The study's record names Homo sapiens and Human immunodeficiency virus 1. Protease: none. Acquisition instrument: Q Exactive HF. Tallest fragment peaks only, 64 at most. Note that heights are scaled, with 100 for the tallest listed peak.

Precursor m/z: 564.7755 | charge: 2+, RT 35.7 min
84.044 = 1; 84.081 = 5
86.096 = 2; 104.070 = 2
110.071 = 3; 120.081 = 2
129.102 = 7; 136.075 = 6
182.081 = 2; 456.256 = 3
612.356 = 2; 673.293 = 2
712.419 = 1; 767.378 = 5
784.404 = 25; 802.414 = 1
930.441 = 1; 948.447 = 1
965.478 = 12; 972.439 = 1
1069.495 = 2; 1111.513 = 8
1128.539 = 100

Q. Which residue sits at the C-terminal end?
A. Y (tyrosine).

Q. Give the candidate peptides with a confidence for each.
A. RAIDRGDYY
Match confidence: confident, 99%
Next best: nothing close

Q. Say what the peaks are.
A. 1128.539: precursor, 784.404: b7, 136.075: imm Y, 767.378: b7-NH3, 456.256: b4, 182.081: y1, 673.293: y5, 86.096: imm L/I, 612.356: b5, 930.441: b8-NH3, 972.439: y8

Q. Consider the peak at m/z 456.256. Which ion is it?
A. m/z 456.256, ion b4, the first 4 residues (RAID), charge 1+.

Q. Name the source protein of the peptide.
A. Protein-L-isoaspartate O-methyltransferase domain-containing protein 1 (PCMTD1, Q96MG8, Homo sapiens), residues 34 to 42.

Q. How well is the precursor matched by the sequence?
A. Theoretical m/z = 564.7753, thus error = +0.4 ppm.

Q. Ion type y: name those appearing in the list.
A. y1, y5 and y8.